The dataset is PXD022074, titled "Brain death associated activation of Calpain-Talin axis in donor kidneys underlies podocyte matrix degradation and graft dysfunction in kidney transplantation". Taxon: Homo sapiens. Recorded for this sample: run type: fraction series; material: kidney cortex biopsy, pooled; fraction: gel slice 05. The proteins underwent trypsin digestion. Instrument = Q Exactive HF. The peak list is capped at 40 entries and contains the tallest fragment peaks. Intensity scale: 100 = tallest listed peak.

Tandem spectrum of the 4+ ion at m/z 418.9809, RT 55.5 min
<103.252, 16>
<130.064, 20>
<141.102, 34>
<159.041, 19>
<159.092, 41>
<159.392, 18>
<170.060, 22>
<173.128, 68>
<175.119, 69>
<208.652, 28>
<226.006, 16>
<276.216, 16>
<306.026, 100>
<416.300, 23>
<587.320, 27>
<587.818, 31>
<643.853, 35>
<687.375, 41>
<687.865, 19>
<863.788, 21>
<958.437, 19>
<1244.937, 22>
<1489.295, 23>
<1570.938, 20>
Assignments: 175.119: y(1); 416.300: y(3); 208.652: y(3)++; 587.320: y(9)++; 643.853: y(10)++; 687.375: y(11)++; 159.092: immonium W; 587.818: y(9)++ isotope
Candidate peptides:
* LWSLERELDDLKR (fairly confident, 90%)
Modifications: none
Elemental formula: C74H121N21O23
Calculated mass: 1671.8944 Da
Mass error: +0.0 ppm
Share of listed intensity explained: 39%
Bond coverage: 5 of 12
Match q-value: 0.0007
Observed mass: 1671.894 Da